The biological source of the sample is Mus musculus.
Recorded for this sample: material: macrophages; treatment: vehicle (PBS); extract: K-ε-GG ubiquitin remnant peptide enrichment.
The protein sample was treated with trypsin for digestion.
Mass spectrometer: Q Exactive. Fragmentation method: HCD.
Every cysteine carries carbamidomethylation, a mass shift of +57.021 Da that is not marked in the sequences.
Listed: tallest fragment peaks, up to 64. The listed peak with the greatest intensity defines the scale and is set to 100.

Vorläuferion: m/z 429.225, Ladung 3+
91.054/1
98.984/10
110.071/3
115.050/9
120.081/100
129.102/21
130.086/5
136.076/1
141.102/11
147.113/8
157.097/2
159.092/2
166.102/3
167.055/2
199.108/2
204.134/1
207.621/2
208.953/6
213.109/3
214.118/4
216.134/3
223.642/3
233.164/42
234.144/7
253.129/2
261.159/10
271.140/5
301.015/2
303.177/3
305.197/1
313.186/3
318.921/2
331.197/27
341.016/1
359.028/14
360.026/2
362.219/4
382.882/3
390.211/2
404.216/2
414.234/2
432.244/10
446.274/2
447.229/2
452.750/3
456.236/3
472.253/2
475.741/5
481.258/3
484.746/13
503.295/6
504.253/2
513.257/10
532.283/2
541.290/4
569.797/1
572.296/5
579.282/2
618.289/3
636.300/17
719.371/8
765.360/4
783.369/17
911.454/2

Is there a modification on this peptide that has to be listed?
Yes. Modification entry: a diglycine remnant of ubiquitin on K3 and oxidation on M6.

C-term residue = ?
The residue is lysine (K).

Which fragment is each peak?
* 147.113 = y1
* 234.144 = y2
* 331.197 = y3
* 166.102 = y3^2+
* 432.244 = y4
* 579.282 = y5
* 636.300 = y6
* 783.369 = y7
* 513.257 = y8^2+
* 569.797 = y9^2+
* 261.159 = b2
* 503.295 = b3
* 129.102 = y1-H2O
* 130.086 = y1-NH3
* 216.134 = y2-H2O
* 313.186 = y3-H2O
* 157.097 = y3-H2O^2+
* 414.234 = y4-H2O
* 207.621 = y4-H2O^2+
* 618.289 = y6-H2O
* 719.371 = y7-CH4SO
* 765.360 = y7-H2O
* 481.258 = y8-CH4SO^2+
* 504.253 = y8-H2O^2+
* 233.164 = a2
* 199.108 = int(TP)
* 362.219 = int(K(gg)F-CO)
* 390.211 = int(K(gg)F)
* 120.081 = Imm-F

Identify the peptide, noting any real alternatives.
FLK(gg)FGM(ox)TPSK, firm, 99%

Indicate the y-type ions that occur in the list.
y1, y2, y3, y4, y5, y6, y7, y8 and y9.

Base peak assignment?
m/z: 120.081 | Ion: Imm-F | Description: the immonium ion of phenylalanine

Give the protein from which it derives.
Transitional endoplasmic reticulum ATPase (Vcp, Q01853), residues 503 to 512.